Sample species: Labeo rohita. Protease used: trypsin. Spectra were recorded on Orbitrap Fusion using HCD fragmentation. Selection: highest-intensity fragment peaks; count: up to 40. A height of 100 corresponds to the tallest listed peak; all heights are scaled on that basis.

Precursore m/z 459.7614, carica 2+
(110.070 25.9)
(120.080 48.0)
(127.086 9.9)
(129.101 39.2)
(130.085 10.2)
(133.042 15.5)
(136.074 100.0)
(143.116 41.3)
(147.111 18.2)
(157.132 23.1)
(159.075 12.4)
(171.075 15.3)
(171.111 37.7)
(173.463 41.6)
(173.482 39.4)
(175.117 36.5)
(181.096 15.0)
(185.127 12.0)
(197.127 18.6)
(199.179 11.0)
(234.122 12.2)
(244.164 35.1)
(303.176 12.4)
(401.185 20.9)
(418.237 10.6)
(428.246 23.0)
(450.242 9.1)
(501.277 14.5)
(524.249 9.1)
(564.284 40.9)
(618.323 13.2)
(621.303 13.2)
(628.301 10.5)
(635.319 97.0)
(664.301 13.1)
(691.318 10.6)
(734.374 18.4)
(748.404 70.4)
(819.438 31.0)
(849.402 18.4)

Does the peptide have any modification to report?
Nope.

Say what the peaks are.
y1+ +R = 175.117; y2+ +Q = 303.176; y3+ +F = 450.242; y4+ +N = 564.284; y5+ +A = 635.319; y6+ +I = 748.404; y7+ +A = 819.438; b2+ +VA = 171.111; a2+ = 143.116; int(AI-CO) = 157.132; int(AI) = 185.127; imm(F) = 120.080

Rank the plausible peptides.
VAIANFQR
ID confidence: 0.99